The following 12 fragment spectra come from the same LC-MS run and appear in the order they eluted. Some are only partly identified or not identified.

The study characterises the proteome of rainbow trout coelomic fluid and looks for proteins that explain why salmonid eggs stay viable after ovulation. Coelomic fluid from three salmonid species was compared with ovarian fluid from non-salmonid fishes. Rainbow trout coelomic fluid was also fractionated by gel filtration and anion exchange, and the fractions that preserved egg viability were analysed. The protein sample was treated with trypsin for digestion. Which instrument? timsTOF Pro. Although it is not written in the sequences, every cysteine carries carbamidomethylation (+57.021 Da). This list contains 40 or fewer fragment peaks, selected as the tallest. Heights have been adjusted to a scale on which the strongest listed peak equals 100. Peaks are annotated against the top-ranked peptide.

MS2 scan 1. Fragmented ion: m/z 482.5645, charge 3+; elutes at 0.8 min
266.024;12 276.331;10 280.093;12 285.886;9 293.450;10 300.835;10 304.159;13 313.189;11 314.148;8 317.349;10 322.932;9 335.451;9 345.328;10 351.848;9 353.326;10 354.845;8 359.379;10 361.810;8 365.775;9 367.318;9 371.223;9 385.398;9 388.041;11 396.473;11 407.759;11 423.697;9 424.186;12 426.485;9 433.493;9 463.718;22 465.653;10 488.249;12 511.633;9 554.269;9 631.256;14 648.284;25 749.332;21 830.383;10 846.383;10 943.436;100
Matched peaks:
- y4, 488.249
- y5, 648.284
- y6, 749.332
- y7, 846.383
- y7++, 423.697
- y8, 943.436
- y5-NH3, 631.256
Potential peptides:
* GTSEKPPTCQGQR - 90%
Elemental formula: C57H96N20O22S; Observed mass: 1444.672 Da

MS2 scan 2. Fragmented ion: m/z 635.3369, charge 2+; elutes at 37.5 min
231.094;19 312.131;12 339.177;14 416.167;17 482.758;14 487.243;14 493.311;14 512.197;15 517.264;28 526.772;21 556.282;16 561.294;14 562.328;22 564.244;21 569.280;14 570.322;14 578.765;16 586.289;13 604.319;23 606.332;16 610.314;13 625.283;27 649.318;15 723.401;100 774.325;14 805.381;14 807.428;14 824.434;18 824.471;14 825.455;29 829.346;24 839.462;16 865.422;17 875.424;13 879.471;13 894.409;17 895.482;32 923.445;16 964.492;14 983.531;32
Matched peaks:
- y5, 610.314
- y6, 723.401
- y8, 895.482
- y7-NH3, 807.428
- y9-H2O, 964.492
- y9-H2O++, 482.758
- y10-NH3++, 526.772
Potential peptides:
* LSSSATLNSYVK - 90%
Elemental formula: C55H92N14O20; Observed mass: 1268.659 Da

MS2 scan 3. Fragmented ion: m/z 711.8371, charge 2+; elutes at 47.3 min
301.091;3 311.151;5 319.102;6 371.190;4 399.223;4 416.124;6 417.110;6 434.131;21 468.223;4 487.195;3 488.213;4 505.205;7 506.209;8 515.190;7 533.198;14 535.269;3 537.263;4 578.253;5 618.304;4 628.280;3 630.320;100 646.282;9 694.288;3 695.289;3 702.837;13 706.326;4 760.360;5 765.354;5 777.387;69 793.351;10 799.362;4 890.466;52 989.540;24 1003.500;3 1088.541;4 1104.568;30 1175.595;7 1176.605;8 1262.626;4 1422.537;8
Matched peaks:
- y5, 630.320
- y6, 777.387
- y7, 890.466
- y8, 989.540
- y9, 1104.568
- y10, 1175.595
- y11, 1262.626
- b3, 319.102
- b4, 434.131
- b5, 533.198
- b6, 646.282
- b7, 793.351
- y6-NH3, 760.360
- b3-H2O, 301.091
- b4-H2O, 416.124
- b5-H2O, 515.190
- b6-H2O, 628.280
- a5, 505.205
- a7, 765.354
- precursor-H2O++, 702.837
- int(ADVL), 399.223
- y10 iso1, 1176.605
Potential peptides:
* CSADVLFPQTER - 99%
Elemental formula: C60H95N17O21S; Observed mass: 1421.660 Da

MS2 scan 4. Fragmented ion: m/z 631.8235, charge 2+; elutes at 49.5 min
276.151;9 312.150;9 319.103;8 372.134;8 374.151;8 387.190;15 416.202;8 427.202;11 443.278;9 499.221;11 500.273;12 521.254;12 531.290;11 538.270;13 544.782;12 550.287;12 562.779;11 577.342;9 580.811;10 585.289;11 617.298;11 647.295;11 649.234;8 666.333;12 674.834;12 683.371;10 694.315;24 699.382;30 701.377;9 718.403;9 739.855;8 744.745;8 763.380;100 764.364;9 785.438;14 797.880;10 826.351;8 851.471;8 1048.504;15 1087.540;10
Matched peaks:
- y4, 538.270
- y6, 666.333
- y7, 763.380
- y10, 1048.504
- b5, 500.273
- y5-CH4SO, 531.290
- y7-CH4SO, 699.382
- int(TGLD), 387.190
Potential peptides:
* ITGLDPAGPM[Oxidation]FK - 90%
Elemental formula: C57H91N13O17S; Observed mass: 1261.632 Da

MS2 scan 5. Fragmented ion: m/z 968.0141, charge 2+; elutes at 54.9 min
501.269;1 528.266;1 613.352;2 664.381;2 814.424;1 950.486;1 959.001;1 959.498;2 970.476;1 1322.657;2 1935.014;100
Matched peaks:
- y6, 664.381
- y12, 1322.657
- b5, 613.352
- b7, 814.424
- precursor-H2O++, 959.001
- precursor-NH3++, 959.498
- precursor, 1935.014
Potential peptides:
* LKEELSNTQDIYGAVVR - 60%
Observed mass: 1934.014 Da

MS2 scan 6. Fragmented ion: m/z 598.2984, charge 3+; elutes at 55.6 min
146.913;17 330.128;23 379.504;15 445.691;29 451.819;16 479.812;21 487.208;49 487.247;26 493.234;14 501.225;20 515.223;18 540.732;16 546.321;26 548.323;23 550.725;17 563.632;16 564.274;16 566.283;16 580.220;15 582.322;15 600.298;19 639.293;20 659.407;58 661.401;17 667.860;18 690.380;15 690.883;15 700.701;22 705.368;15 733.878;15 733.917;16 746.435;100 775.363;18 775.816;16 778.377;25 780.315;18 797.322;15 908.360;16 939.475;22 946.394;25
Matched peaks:
- y5, 546.321
- y6, 659.407
- y7, 746.435
- b3, 487.208
- b4, 600.298
- b8, 946.394
- b9-H2O++, 515.223
Potential peptides:
* YWHISSDGTSLTQGIK - 90%
Elemental formula: C80H121N21O26; Observed mass: 1791.873 Da

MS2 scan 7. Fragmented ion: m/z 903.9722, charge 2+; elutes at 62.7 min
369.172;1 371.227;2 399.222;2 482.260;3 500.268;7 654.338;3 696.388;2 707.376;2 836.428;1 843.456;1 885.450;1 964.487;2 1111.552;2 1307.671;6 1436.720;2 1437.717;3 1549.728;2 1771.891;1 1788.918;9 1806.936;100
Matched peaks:
- y6, 707.376
- y7, 836.428
- y8, 964.487
- y9, 1111.552
- y11, 1307.671
- y11++, 654.338
- y12, 1436.720
- b3, 371.227
- b4, 500.268
- b6, 696.388
- b7, 843.456
- b4-H2O, 482.260
- precursor, 1806.936
- y12 iso1, 1437.717
Potential peptides:
* EKLEPVFQEYAALNR - 90%
Elemental formula: C82H127N21O25; Observed mass: 1805.930 Da

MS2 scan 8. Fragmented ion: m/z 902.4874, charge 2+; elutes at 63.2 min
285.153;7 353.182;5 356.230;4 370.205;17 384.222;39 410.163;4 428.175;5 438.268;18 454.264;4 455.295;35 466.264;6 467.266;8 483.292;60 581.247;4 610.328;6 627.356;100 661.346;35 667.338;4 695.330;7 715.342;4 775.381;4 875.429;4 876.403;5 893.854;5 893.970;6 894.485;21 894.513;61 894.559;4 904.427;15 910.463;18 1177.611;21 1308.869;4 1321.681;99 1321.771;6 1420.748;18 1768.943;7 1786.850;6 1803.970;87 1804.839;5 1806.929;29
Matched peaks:
- y5, 627.356
- y8, 894.513
- y12, 1321.681
- y12++, 661.346
- y13, 1420.748
- b4, 384.222
- b5, 483.292
- b9, 910.463
- b12, 1177.611
- y5-NH3, 610.328
- b5-NH3, 466.264
- a4, 356.230
- a5, 455.295
- precursor-NH3++, 893.970
- precursor, 1803.970
- int(GIN), 285.153
- int(PNSE), 428.175
Potential peptides:
* VGINVPNSEPGIPQNLR - 90%
Elemental formula: C78H130N24O25; Observed mass: 1802.960 Da

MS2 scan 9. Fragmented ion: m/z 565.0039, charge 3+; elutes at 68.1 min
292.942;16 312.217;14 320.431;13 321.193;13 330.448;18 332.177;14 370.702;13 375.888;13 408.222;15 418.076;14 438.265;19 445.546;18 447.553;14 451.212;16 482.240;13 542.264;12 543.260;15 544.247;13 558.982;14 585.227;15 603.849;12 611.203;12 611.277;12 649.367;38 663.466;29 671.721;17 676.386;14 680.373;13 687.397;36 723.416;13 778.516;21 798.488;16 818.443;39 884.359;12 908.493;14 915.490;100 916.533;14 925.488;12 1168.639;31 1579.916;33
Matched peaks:
- y6, 687.397
- y7, 818.443
- y8, 915.490
- y11, 1168.639
- y15, 1579.916
- b8, 778.516
- int(PGVPM), 482.240
- int(PMEIA), 542.264
Potential peptides:
* IAIVKPGVPMEIALNK - 90%
Elemental formula: C78H137N19O20S; Observed mass: 1691.990 Da

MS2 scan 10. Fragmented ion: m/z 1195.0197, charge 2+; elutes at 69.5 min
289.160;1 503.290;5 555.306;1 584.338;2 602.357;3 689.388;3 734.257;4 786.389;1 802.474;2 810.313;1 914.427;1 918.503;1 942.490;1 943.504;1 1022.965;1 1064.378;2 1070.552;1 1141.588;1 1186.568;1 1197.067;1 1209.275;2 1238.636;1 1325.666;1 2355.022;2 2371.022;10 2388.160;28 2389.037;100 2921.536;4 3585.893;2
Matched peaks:
- y3, 289.160
- y5, 503.290
- y6, 602.357
- y7, 689.388
- y8, 802.474
- y12, 1238.636
- y13, 1325.666
- b6, 734.257
- b10, 1064.378
- precursor, 2389.037
Potential peptides:
* TEDCLDGSGESYTGDLSVTLGGR - 90%
Elemental formula: C96H153N27O42S; Observed mass: 2388.025 Da

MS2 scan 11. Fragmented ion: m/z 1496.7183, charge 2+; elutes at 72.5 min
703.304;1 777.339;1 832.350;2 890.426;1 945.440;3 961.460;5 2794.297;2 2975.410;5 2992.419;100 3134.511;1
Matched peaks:
- y6, 703.304
- y7, 832.350
- y8, 945.440
- y25, 2794.297
- b7, 777.339
- b8, 890.426
- b9, 961.460
- precursor, 2992.419
Potential peptides:
* VVTM[Oxidation]DTNLAPLDQQYGSVVLEDNQGNR - 90%
Elemental formula: C125H202N36O47S; Observed mass: 2991.422 Da

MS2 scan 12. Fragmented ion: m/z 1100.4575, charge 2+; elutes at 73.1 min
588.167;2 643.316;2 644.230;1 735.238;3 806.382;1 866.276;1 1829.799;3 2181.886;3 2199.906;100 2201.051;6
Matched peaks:
- y5, 643.316
- y6, 806.382
- y15, 1829.799
- b6, 588.167
- b7, 735.238
- b8, 866.276
- precursor, 2199.906
Potential peptides:
* [Gln->pyro-Glu]-QGSDGCFMQEGTLYHIDMK - 90%
Elemental formula: C93H138N24O32S3; Observed mass: 2198.900 Da